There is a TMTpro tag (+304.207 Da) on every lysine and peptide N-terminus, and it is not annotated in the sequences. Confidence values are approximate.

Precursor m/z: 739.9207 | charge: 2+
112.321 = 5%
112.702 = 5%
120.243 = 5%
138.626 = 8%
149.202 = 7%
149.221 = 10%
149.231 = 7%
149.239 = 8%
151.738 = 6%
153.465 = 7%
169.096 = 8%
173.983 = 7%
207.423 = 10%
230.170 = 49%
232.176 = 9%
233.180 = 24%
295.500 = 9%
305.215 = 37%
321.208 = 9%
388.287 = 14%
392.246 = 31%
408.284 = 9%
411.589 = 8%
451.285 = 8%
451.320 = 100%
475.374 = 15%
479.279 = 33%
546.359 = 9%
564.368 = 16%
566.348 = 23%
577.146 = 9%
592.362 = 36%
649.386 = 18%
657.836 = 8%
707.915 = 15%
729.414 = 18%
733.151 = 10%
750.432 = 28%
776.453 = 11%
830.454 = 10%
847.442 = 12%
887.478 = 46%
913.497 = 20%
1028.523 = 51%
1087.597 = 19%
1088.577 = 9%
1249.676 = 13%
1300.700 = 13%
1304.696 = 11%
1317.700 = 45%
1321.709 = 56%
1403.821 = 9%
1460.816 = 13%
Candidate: SSIGTYDK (near certain)
Chemical formula: C53[13C]14H109N11[15N]4O21 | Precursor error: -0.3 ppm | Bonds covered: 7 of 7 | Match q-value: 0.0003 | Taxon: Mus musculus | Measured neutral mass: 1477.827 Da | Residues the ladder does not order: none
Peak annotations:
305.215,intact tag
392.246,b1+
451.285,a2+
451.320,y1+
479.279,b2+
564.368,a3+
566.348,y2+
592.362,b3+
649.386,b4+
729.414,y3+
750.432,b5+
830.454,y4+
887.478,y5+
913.497,b6+
1028.523,b7+
1087.597,y7+

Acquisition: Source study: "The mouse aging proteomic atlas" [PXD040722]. Origin (species): Mus musculus. Experimental condition: strain: C57BL/6J; genotype: wild type; mixed in run: ages 6, 15, 24 and 30 months. Digestion enzyme: trypsin. Run on Orbitrap Fusion Lumos.